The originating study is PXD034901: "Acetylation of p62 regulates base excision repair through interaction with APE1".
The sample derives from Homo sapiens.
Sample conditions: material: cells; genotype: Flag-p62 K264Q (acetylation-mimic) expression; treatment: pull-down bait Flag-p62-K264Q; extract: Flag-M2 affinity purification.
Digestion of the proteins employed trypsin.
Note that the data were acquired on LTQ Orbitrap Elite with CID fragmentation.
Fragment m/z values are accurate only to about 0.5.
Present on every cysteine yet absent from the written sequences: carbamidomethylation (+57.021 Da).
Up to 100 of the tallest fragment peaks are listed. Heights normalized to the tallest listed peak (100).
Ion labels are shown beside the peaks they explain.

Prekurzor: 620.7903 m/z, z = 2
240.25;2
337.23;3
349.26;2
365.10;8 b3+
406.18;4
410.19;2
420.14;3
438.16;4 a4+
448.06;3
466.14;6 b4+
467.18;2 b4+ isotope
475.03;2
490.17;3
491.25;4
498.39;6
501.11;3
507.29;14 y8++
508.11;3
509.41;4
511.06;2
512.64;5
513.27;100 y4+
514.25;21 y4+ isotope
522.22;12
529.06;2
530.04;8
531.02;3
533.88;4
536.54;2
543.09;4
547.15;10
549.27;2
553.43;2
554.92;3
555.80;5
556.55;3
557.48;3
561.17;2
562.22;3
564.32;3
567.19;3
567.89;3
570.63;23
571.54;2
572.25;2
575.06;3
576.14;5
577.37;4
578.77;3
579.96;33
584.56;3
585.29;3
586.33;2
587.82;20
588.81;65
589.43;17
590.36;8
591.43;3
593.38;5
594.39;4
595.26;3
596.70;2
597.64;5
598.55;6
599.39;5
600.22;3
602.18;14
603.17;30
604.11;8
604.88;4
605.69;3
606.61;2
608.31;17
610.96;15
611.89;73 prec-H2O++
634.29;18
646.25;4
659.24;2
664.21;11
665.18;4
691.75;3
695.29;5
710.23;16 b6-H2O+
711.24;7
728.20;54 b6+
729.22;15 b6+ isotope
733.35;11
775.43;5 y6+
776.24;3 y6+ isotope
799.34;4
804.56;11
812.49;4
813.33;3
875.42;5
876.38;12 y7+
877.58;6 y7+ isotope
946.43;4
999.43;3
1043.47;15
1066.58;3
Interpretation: (fo)-QAHTM(ox)DPQLR, 0.85
PTMs: formylation on the N-terminus and oxidation on M5 | Molecular formula: C50H81N17O18S | Calculated mass: 1239.5666 Da | Explained intensity: 38% | Bonds covered: 4 of 9 | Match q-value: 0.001 | Protein: Fatty acid synthase (FASN, P49327) | Order not shown by the fragments: Q1-A2, M5-D6, P7-R10